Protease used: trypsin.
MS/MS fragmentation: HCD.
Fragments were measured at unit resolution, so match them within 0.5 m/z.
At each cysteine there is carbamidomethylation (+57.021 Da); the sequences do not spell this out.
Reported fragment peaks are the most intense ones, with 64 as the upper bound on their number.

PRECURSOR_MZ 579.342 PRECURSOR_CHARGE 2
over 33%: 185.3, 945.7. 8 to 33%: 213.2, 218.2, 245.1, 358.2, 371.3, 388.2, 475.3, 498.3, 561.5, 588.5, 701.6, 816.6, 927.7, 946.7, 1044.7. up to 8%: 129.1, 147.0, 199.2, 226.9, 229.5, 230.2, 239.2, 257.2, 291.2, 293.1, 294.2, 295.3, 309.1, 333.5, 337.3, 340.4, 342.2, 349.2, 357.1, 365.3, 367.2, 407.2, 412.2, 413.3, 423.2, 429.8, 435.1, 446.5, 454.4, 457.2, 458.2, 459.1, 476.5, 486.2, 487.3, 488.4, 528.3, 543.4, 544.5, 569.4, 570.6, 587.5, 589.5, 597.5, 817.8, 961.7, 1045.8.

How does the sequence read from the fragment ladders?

Neutral precursor mass: 1156.669 Da, from m/z 579.342 at charge 2+.

y-ion ladder, read starting at the C-terminus, from H2O plus a proton (19.018):
y1 147.0: +128.0 = K/Q
y2 218.2: +71.2 = A
y4 388.2: +170.0 = possibly A + V, or G + L/I
y5 475.3: +87.1 = S
y6 588.5: +113.2 = L/I
y7 701.6: +113.1 = L/I
y8 816.6: +115.0 = D
y9 945.7: +129.1 = E
y10 1044.7: +99.0 = V
Subtract the last y ion from the whole peptide (MH+): 113.0 = L/I

b series (read from the N-terminus; start 1.007, a proton):
b2 213.2: +212.2 = possibly D + P, or L/I + V
b3 342.2: +129.0 = E

That gives LVEDLLS[170.0 Da]A(K/Q); these steps do not settle the rest. Read L as L or I.

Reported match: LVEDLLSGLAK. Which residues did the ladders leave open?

170.0 = GL (calculated 170.106)
Calculated mass 1156.670 Da; observed 1156.669 Da.

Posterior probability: 99%
Peak annotations:
185.3: a2
945.7: y9
213.2: b2
475.3: y5
816.6: y8
946.7: y9 iso1
588.5: y6
701.6: y7
388.2: y4
1044.7: y10
371.3: y4-17
218.2: y2
476.5: y5 iso1
342.2: b3
589.5: y6 iso1
129.1: y1-18
1045.8: y10 iso1
817.8: y8 iso1
147.0: y1